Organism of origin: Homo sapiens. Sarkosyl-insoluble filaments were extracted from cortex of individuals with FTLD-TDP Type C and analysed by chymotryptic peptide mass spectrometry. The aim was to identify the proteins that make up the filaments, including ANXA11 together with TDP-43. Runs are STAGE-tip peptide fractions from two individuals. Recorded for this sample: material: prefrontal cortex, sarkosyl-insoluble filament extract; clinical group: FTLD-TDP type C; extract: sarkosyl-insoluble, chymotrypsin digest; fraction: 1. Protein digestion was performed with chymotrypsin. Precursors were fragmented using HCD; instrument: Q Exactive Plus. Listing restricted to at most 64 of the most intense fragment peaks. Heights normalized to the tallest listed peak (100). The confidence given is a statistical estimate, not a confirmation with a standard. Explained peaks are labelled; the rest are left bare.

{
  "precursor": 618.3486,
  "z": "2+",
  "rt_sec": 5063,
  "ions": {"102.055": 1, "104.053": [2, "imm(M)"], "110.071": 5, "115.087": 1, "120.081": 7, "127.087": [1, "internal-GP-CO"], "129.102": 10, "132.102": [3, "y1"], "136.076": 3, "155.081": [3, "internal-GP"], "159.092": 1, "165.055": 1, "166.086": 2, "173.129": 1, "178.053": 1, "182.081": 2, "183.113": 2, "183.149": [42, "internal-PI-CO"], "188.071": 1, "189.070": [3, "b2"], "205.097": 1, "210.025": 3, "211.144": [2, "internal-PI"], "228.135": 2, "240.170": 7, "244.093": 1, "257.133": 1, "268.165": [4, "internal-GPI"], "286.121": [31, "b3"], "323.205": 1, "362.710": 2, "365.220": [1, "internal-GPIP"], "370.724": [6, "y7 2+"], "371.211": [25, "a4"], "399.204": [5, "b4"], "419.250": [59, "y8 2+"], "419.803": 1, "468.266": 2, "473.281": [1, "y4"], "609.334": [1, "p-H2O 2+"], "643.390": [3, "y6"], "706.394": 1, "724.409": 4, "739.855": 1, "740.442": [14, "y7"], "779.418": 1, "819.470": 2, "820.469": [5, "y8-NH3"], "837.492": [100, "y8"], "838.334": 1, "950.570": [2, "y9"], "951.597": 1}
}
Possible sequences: {"MGPIPPAVNARL": "99%"}
Modifications: none
Formula: C55H94N16O14S
Calculated mass: 1234.6856 Da
Error: -2.4 ppm
Share of listed intensity explained: 81%
Cleavages seen: 7 of 11
Protein match: Glutathione S-transferase kappa 1 (GSTK1, Q9Y2Q3)
Organism: Homo sapiens
Measured neutral mass: 1234.683 Da
Stretches of unproven order: M1-G2, A7-V8, N9-R11